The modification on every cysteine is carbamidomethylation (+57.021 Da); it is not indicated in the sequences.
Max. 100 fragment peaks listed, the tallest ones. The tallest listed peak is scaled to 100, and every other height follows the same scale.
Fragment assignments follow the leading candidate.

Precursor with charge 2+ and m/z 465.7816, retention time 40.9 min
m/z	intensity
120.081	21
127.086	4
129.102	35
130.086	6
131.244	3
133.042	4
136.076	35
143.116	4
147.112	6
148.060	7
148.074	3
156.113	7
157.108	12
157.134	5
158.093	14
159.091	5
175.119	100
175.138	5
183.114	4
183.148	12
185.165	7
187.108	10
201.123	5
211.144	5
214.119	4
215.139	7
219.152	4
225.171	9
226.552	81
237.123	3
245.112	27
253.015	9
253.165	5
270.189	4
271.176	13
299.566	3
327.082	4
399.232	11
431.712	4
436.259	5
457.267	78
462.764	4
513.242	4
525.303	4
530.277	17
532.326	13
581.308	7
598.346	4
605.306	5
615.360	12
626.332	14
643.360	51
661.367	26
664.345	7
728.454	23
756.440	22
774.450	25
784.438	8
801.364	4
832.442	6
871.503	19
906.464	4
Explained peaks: y1-H2O 157.108, y1-NH3 158.093, y1 175.119, b2-NH3 253.165, b2 270.189, y2-NH3 271.176, b3 399.232, precursor-NH3(2+) 457.267, b4-NH3 513.242, b4 530.277, y4 532.326, a5 615.360, b5-NH3 626.332, b5 643.360, y5 661.367, b6 756.440, y6 774.450
Top hit: RIEMLIR
Confidence: 99%
Modified residues: none
Chemical formula: C40H75N13O10S
Calculated mass: 929.5481 Da
Mass error: +0.6 ppm
Cleavages seen: 6 of 6
Protein: protein-glutamate O-methyltransferase (CBS1_04440, A0ABX5QRG7)
Position in protein: 56-62
Protein's organism: Fervidobacterium changbaicum
Precursor neutral mass: 929.549 Da
Order not fixed by the main ion series: none

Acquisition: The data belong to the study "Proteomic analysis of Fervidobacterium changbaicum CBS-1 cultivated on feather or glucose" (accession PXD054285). Material from Fervidobacterium changbaicum was analysed. Experimental condition: strain: CBS-1; genome: CP026721. Digest: trypsin. For these measurements the instrument was Orbitrap Exploris 480.